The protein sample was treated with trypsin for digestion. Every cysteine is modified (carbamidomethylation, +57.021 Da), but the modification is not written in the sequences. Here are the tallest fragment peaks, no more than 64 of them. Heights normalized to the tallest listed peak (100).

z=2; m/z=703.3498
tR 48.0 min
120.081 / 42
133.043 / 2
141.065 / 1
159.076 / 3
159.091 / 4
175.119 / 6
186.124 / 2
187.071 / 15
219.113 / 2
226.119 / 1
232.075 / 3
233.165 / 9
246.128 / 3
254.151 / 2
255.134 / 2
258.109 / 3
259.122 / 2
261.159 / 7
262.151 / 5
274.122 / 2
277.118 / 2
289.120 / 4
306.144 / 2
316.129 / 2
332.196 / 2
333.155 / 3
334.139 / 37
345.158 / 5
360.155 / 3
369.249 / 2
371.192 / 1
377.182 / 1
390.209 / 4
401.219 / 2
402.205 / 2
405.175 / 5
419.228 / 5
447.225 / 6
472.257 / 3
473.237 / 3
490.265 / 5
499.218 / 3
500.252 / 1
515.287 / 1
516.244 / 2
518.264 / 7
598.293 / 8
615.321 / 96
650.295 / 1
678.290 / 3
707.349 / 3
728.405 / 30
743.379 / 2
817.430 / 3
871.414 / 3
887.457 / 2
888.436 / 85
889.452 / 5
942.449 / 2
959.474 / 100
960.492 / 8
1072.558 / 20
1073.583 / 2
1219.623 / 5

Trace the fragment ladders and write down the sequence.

Charge 2+ and m/z 703.3498 put the neutral mass of the precursor at 1404.685 Da.

In the y series, reading runs from the C-terminus and begins at water plus a proton (19.018):
y1 175.119: +156.101 = R
y2 262.151: +87.032 = S
y3 390.209: +128.058 = Q
y5 615.321: +225.112 = tentatively P + Q, order unknown
y6 728.405: +113.084 = L/I
y8 959.474: +231.069 = tentatively A + C(+57.02), order unknown
y9 1072.558: +113.084 = L/I
y10 1219.623: +147.065 = F
The last y ion falls 186.07 short of MH+, which corresponds to tentatively W, or A + D, or E + G, order unknown

b ladder (N-terminus first), start = proton (1.007):
b? 187.071: +186.064 = tentatively W, or A + D, or E + G, order unknown
b? 334.139: +147.068 = F
b? 447.225: +113.086 = L/I
b? 518.264: +71.039 = A
b? 678.290: +160.026 = C(+57.02)
b? 888.436: +210.146 = tentatively L/I + P, order unknown

The complement of y 615.321 lies 97.06 from b 888.436: P
The complement of y 390.209 lies 128.05 from b 888.436: Q

From these steps alone: <186.064>FLACLPQQSR. L = Leu or Ile.

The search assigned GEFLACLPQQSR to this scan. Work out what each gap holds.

Gap 186.064 -> GE (186.064)
Total: 1404.682 Da calculated, 1404.685 Da from the precursor.

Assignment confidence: 99%
Peak assignments: 959.474 y8 | 615.321 y5 | 888.436 b8 | 120.081 immonium F | 334.139 b3 | 728.405 y6 | 1072.558 y9 | 187.071 b2 | 233.165 int FL-CO | 598.293 y5-NH3 | 261.159 int FL | 518.264 b5 | 447.225 b4 | 175.119 y1 | 419.228 a4 | 262.151 y2 | 1219.623 y10 | 345.158 int LAC | 490.265 a5 | 390.209 y3 | 159.076 a2 | 678.290 b6 | 232.075 int AC | 871.414 y7-NH3 | 246.128 int CL-CO | 306.144 a3 | 332.196 int FLA | 277.118 int EF | 133.043 immonium C(cam) | 942.449 y8-NH3 | 316.129 b3-H2O | 274.122 int CL | 500.252 b5-H2O | 650.295 a6 | 226.119 int PQ